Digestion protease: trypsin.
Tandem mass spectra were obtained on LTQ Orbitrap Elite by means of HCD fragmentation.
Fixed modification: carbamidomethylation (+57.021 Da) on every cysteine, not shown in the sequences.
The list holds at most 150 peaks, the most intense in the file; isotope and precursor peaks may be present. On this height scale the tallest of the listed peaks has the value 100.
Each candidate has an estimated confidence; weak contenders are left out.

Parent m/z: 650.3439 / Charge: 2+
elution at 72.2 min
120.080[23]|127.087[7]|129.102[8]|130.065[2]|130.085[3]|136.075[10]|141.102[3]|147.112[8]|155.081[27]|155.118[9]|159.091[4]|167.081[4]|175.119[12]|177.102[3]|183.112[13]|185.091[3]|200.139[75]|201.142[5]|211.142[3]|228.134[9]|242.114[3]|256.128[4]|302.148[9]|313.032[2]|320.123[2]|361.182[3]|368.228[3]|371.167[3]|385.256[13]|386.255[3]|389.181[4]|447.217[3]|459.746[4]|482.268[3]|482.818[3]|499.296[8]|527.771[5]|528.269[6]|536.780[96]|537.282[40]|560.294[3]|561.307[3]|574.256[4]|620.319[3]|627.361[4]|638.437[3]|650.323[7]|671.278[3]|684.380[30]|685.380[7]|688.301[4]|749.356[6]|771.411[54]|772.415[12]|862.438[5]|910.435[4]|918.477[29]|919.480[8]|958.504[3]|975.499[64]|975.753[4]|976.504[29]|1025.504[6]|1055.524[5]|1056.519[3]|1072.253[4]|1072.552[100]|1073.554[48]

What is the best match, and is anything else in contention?
NLPGFSGQNPLR (confidence 0.99)

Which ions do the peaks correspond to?
175.119 y1, 385.256 y3, 499.296 y4, 627.361 y5, 684.380 y6, 771.411 y7, 918.477 y8, 459.746 y8++, 975.499 y9, 1072.552 y10, 536.780 y10++, 228.134 b2, 368.228 y3-NH3, 482.268 y4-NH3, 1055.524 y10-NH3, 527.771 y10-H2O++, 528.269 y10-NH3++, 200.139 a2, 127.087 int PG-CO, 155.081 int PG, 302.148 int PGF, 389.181 int PGFS, 120.080 Imm-F, 201.142 a2 iso1, 537.282 y10++ iso1, 685.380 y6 iso1, 772.415 y7 iso1, 919.480 y8 iso1, 976.504 y9 iso1, 1056.519 y10-NH3 iso1, 1073.554 y10 iso1

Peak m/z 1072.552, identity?
The peak at m/z 1072.552 comes from y10, that is, the last 10 residues (PGFSGQNPLR), charge 1+.

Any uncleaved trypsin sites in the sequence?
There are none.